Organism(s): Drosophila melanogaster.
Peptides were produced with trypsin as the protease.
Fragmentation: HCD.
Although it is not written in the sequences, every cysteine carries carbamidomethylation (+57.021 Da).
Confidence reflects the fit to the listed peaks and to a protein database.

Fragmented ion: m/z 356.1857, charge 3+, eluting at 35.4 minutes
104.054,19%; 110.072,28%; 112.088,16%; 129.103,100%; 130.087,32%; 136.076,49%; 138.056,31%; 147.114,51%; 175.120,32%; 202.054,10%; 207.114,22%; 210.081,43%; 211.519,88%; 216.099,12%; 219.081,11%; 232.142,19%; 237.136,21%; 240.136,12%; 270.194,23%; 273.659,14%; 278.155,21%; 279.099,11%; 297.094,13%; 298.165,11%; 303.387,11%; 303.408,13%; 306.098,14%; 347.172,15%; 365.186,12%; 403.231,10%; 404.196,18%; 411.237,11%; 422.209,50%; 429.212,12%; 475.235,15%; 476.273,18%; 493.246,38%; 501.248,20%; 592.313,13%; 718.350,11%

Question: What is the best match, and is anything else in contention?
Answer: AM[Oxidation]KQVAGSMK
Estimated confidence: 99%

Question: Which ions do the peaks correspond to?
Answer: 104.054 is M immonium | 129.103 is y1-H2O+ | 130.087 is y1-NH3+ | 147.114 is y1+ | 216.099 is int(AGS) | 219.081 is b2+ | 278.155 is y2+ | 347.172 is b3+ | 365.186 is y3+ | 404.196 is y4-H2O+ | 411.237 is b4-CH4SO+ | 422.209 is y4+ | 475.235 is b4+ | 493.246 is y5+ | 592.313 is y6+

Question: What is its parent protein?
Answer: ATP synthase subunit alpha, mitochondrial (blw, P35381), residues 424 to 433.

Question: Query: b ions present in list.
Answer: b2, b3 and b4.

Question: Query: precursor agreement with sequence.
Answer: The theoretical value, m/z 356.1843, yields a relative error of +3.9 ppm.